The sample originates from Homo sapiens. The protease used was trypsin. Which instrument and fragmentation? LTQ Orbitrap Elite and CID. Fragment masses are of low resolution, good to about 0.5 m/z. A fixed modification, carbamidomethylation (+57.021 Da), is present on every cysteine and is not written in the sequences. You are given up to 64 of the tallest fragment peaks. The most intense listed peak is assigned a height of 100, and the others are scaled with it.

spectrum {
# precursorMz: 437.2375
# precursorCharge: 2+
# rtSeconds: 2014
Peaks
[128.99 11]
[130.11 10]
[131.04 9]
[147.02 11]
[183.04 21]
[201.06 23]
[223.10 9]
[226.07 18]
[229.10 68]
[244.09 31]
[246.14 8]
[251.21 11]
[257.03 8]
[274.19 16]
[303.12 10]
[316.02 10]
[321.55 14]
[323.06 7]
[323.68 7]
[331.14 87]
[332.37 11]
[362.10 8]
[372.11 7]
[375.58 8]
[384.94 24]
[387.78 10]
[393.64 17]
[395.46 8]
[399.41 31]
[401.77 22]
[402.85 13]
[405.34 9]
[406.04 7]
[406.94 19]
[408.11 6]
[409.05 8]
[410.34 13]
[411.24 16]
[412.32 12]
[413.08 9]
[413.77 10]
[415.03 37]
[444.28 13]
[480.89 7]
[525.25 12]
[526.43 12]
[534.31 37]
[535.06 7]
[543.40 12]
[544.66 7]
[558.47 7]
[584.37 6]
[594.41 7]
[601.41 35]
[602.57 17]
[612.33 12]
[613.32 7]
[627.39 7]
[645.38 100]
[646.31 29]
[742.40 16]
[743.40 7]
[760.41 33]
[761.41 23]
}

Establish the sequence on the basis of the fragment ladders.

The neutral mass of the precursor (m/z 437.2375, 2+) is 872.460 Da.

We read the y series from the C-terminus, starting from water plus a proton (19.018):
y1 147.02: +128.00 = K/Q
y2 244.09: +97.07 = P
y3 331.14: +87.05 = S
y4 444.28: +113.14 = L/I
y6 645.38: +201.10 = a gap, perhaps N + S
y7 760.41: +115.03 = D
Spacing between the final y ion and MH+: 113.06 = L/I

b-ion series, N-terminus onward, starting at 1.007 (a proton):
b2 229.10: +228.09 = a gap, perhaps D + L/I, or E + V, or M + P, or N + N
b3 316.02: +86.92 = S
b5 543.40: +227.38 = a gap, perhaps A + R, or K/Q + V, or L/I + N
Gap between the last b ion and the whole peptide (MH+, less water): 312.06 = a gap consistent with R + R

Between the cleavages of b 316.02 and y 444.28, by the precursor mass: 114.18 = N

The spectrum is assigned to IDSNISPK, calculated mass 872.460 Da. Caveat: nothing in these steps tells L from I or K from Q.

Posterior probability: 0.90
Lower-ranked matches: LDSQVSPK | 0.05
What each peak is under the best match: y1 147.02, y2 244.09, y3 331.14, y4 444.28, y6 645.38, y7 760.41, b2 229.10, b3 316.02, b5 543.40, y2-H2O 226.07, y6-H2O 627.39, y7-H2O 742.40, b5-H2O 525.25, b6-H2O 612.33, a2 201.06, y6 isotope 646.31